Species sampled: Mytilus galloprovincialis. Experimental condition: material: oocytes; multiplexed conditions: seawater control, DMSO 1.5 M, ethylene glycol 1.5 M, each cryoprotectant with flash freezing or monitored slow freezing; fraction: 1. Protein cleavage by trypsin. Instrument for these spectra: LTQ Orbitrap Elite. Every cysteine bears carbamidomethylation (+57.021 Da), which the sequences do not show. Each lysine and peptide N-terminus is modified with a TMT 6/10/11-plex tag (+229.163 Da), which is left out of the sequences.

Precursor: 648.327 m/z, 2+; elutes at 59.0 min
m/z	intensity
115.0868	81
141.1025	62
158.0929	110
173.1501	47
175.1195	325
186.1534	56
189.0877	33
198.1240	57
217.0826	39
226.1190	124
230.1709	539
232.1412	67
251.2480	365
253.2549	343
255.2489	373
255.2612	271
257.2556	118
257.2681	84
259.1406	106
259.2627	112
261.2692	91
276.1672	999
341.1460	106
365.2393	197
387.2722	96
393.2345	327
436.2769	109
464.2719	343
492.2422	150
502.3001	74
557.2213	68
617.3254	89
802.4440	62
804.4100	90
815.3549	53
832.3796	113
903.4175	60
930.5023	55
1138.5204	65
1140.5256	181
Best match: YAPQDTDTR (firm)
Mods: only the fixed ones | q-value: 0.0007 | Protein match: Uncharacterized protein (MGAL_10B080397, A0A8B6DT43) | Neutral mass: 1294.639 Da | Stretches of unproven order: P3-D5, T6-D7
Peak labels:
175.1195 y1
276.1672 y2
492.2422 y4
832.3796 y7
903.4175 y8
393.2345 b1
464.2719 b2
804.4100 b5
158.0929 y1-NH3
259.1406 y2-NH3
815.3549 y7-NH3
365.2393 a1
436.2769 a2
189.0877 internal-DT-CO
198.1240 internal-PQ-CO
217.0826 internal-DT
226.1190 internal-PQ
341.1460 internal-PQD
557.2213 internal-PQDTD
230.1709 tag ion